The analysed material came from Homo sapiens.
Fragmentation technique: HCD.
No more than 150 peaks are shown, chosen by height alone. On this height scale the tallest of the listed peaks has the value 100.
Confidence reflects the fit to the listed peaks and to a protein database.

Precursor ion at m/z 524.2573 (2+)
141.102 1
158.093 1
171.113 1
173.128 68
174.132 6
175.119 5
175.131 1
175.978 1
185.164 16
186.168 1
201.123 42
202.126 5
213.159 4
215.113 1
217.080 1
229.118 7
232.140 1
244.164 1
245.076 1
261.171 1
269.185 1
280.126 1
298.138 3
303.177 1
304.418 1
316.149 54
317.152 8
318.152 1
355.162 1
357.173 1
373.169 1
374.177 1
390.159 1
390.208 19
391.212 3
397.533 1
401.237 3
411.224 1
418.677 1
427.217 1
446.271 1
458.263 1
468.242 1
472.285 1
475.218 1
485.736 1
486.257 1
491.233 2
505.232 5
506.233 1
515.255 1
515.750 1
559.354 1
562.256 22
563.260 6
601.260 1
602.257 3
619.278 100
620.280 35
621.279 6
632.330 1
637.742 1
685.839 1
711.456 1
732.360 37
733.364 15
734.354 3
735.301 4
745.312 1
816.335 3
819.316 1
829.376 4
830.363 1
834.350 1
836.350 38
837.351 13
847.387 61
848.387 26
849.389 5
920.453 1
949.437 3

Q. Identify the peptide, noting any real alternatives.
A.
- SLDLGGDSAGR, probability 0.99

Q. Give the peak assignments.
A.
| m/z | ion |
|---|---|
| 175.12 | y1 +R |
| 232.14 | y2 +G |
| 303.18 | y3 +A |
| 390.21 | y4 +S |
| 505.23 | y5 +D |
| 562.26 | y6 +G |
| 619.28 | y7 +G |
| 732.36 | y8 +L |
| 847.39 | y9 +D |
| 201.12 | b2 +SL |
| 316.15 | b3 +D |
| 486.26 | b5 +LG |
| 158.09 | y1-17 |
| 215.11 | y2-17 |
| 602.26 | y7-17 |
| 829.38 | y9-18 |
| 830.36 | y9-17 |
| 298.14 | b3-18 |
| 411.22 | b4-18 |
| 468.24 | b5-18 |
| 173.13 | a2 |
| 458.26 | a5 |
| 515.26 | precursor-18^2+ |
| 171.11 | LG internal |
| 229.12 | LD internal |
| 174.13 | a2 isotope |
| 202.13 | b2 isotope |
| 317.15 | b3 isotope |
| 391.21 | y4 isotope |
| 506.23 | y5 isotope |
| 563.26 | y6 isotope |
| 620.28 | y7 isotope |
| 621.28 | y7 2nd isotope |
| 733.36 | y8 isotope |
| 848.39 | y9 isotope |
| 849.39 | y9 2nd isotope |